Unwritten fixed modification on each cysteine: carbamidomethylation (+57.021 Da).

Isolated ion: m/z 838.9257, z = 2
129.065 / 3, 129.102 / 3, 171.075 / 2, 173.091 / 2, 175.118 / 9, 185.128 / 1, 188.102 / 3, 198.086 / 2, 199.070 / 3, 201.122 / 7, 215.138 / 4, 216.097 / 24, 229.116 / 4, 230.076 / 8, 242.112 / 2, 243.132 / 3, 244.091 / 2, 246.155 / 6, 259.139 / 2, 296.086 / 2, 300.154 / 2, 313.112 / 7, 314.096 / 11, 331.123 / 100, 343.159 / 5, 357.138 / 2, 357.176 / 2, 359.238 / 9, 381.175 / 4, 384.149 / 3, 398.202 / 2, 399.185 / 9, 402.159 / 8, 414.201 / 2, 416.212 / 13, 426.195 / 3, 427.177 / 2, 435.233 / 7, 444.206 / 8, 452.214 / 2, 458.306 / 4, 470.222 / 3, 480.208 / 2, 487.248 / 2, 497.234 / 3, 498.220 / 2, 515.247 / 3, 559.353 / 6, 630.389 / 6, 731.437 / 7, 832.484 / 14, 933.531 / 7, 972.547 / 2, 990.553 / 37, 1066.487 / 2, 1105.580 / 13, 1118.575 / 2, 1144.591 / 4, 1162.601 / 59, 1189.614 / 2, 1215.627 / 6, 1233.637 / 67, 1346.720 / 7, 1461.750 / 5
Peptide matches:
- TNDIAGDGTTTATVLAR (99%)
Modifications: none
Formula: C68H117N21O28
Calculated monoisotopic mass: 1675.8377 Da
Precursor mass error: -0.5 ppm
Matched intensity: 88%
Bonds covered: 15 of 16
Source protein: Mitochondria-targeted chaperonin (CPN60_1, B7FQ72)
Species: Phaeodactylum tricornutum
Labelled peaks: internal AG 129.065 | internal TA 173.091 | y1 175.118 | internal IA 185.128 | a2 188.102 | b2-H2O 198.086 | b2-NH3 199.070 | internal TV 201.122 | b2 216.097 | internal DI 229.116 | internal ND 230.076 | internal AGD 244.091 | y2 246.155 | internal DIA 300.154 | b3-H2O 313.112 | b3-NH3 314.096 | b3 331.123 | internal NDI 343.159 | internal DIAG 357.176 | y3 359.238 | a4 416.212 | b4-H2O 426.195 | b4-NH3 427.177 | b4 444.206 | y4 458.306 | a5 487.248 | b5-H2O 497.234 | b5-NH3 498.220 | b5 515.247 | y5 559.353 | y6 630.389 | y7 731.437 | y8 832.484 | y9 933.531 | y10-H2O 972.547 | y10 990.553 | y11 1105.580 | y12-H2O 1144.591 | y12 1162.601 | y13-H2O 1215.627 | y13 1233.637 | y14 1346.720 | y15 1461.750

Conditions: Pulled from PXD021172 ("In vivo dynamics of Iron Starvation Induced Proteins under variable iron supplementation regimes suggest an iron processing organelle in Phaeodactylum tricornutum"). The sample is from Phaeodactylum tricornutum. The study follows the in vivo localisation of fluorescently tagged iron starvation induced proteins in the diatom Phaeodactylum tricornutum under different iron sources and iron status. A global proteomic analysis compared iron-deficient cells with iron-deficient cells exposed to the siderophore-analogue gallium-desferrichrome (Ga(III)-DFCH) to identify cellular responses to siderophores. The sample: material: cells. Protein digestion was performed with trypsin. The instrument used was Q Exactive Plus.